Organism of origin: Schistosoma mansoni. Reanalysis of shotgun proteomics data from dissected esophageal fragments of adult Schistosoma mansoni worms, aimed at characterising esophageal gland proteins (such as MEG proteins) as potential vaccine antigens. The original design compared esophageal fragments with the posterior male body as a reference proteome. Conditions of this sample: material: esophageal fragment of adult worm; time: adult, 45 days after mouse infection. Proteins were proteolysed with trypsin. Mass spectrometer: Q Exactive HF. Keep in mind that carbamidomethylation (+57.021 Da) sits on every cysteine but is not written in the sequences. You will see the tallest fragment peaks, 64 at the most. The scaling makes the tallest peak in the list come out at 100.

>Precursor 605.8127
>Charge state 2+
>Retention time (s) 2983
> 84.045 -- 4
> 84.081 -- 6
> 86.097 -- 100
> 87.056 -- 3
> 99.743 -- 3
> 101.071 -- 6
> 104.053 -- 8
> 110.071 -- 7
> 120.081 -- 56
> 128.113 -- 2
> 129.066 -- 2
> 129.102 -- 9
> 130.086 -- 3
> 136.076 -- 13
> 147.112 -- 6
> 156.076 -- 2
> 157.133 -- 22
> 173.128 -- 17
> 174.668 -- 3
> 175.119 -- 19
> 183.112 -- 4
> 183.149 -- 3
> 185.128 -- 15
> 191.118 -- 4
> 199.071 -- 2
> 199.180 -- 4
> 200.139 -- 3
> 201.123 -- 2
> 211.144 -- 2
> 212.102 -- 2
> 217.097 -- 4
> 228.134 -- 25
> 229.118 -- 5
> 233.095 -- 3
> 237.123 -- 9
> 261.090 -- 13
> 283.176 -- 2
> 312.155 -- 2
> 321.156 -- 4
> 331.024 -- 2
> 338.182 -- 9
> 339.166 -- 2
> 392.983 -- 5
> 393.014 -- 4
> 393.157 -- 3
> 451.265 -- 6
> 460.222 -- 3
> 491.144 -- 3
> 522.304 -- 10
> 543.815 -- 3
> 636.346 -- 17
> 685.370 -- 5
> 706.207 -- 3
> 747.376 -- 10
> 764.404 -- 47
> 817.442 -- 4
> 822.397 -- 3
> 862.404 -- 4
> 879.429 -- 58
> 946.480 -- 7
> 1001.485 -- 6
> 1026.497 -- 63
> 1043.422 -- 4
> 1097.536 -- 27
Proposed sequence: LAFDQNAIYR (confidence 99%)
Error: -2.8 ppm
Backbone bonds with an ion: 9 of 9
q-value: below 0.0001
Protein match: Succinate--CoA ligase [GDP-forming] subunit beta, mitochondrial (G4VBN6)
Taxon: Schistosoma mansoni
Order not shown by the fragments: none
Fragment assignments: Imm-L/I = 86.097, y8 = 1026.497, y7 = 879.429, Imm-F = 120.081, y6 = 764.404, y9 = 1097.536, a2 = 157.133, y1 = 175.119, y5 = 636.346, b2 = 185.128, Imm-Y = 136.076, y4 = 522.304, y6-NH3 = 747.376, y2 = 338.182, Imm-Q = 101.071, y3 = 451.265, Imm-Q-NH3 = 84.045, y7-NH3 = 862.404, y2-NH3 = 321.156, Imm-N = 87.056